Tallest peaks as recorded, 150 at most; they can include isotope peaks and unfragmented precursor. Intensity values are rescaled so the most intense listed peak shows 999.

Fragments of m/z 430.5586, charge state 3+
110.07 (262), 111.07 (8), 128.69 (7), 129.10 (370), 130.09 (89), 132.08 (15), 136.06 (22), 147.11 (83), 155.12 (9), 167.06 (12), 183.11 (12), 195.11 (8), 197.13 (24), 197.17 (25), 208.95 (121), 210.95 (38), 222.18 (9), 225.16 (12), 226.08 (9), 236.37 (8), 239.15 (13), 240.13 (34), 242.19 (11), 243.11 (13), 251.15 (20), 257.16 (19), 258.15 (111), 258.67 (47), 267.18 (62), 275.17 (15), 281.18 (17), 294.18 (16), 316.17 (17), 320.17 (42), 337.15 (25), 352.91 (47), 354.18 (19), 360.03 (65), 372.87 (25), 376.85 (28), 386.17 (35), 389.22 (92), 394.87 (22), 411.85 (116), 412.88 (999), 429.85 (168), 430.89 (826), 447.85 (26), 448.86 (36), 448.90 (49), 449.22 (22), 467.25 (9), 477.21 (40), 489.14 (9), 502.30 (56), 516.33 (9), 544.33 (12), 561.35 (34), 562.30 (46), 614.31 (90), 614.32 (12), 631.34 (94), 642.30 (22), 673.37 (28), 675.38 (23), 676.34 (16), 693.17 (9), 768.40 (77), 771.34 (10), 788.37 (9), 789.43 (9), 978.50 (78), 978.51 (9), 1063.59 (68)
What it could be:
1. KLS[Phospho]LHEINQK: confident, 99%
Calculated mass: 1288.6541 Da
Error: -0.1 ppm
Intensity explained: 31%
Cleavages seen: 7 of 9
Explained peaks: 110.07 [immonium H]; 111.07 [immonium H M+1]; 129.10 [y1-18]; 130.09 [y1-17]; 147.11 [y1]; 195.11 [y3^2+]; 225.16 [b2-17]; 242.19 [b2]; 257.16 [y2-18]; 258.15 [y2-17]; 275.17 [y2]; 281.18 [b5-98^2+]; 316.17 [y5^2+]; 386.17 [b6-17^2+]; 389.22 [y3]; 502.30 [y4]; 561.35 [b5-98]; 614.32 [y5-17]; 631.34 [y5]; 642.30 [b5-17]; 768.40 [y6]; 771.34 [b6-17]; 788.37 [b6]; 1063.59 [y9-98]

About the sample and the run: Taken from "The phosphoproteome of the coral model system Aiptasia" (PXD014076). Derived from Exaiptasia diaphana. Experimental condition: material: whole anemones; extract: TiO2 phosphopeptide enrichment after high pH fractionation. The sample was digested using trypsin. Processing: isotope clusters collapsed and converted to charge 1; other peaks left as measured.